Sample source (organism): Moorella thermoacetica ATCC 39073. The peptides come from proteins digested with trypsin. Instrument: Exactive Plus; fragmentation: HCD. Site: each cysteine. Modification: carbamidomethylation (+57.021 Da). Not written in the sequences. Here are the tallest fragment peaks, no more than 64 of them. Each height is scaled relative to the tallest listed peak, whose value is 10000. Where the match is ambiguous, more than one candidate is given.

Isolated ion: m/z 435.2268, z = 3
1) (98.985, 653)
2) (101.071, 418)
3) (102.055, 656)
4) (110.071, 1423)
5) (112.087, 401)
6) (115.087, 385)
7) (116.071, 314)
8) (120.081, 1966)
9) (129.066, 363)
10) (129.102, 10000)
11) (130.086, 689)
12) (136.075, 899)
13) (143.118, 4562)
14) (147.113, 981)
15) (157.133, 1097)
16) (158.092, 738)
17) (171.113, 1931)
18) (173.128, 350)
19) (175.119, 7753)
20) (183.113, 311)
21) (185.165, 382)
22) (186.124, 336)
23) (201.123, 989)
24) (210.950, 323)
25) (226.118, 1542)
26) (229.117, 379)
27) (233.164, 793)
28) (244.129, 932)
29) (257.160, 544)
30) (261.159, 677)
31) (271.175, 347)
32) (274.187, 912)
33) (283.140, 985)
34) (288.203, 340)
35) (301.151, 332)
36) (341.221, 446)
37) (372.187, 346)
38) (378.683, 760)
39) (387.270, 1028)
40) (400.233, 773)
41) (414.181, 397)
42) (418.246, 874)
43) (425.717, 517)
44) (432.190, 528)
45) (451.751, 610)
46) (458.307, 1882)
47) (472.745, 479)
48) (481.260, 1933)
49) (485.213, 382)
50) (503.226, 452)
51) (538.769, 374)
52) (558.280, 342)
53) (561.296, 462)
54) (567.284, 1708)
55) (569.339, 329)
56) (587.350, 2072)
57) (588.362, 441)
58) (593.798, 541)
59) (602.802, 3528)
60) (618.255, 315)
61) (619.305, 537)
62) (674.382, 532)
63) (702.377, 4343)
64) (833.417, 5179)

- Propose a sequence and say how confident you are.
  VAGDKMDEAIVR, probability 99%

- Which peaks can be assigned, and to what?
  175.119: y1 | 274.187: y2 | 387.270: y3 | 458.307: y4 | 587.350: y5 | 702.377: y6 | 833.417: y7 | 481.260: y8^2 | 538.769: y9^2 | 567.284: y10^2 | 602.802: y11^2 | 171.113: b2 | 158.092: y1-NH3 | 257.160: y2-NH3 | 569.339: y5-H2O | 472.745: y8-NH3^2 | 558.280: y10-H2O^2 | 593.798: y11-H2O^2 | 143.118: a2 | 101.071: AG-CO internal | 129.066: AG internal | 244.129: DK internal | 301.151: GDK internal | 372.187: AGDK internal | 432.190: GDKM internal | 102.055: immonium E | 112.087: immonium R-NH3

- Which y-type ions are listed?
  y1, y2, y3, y4, y5, y6, y7, y8, y9, y10 and y11.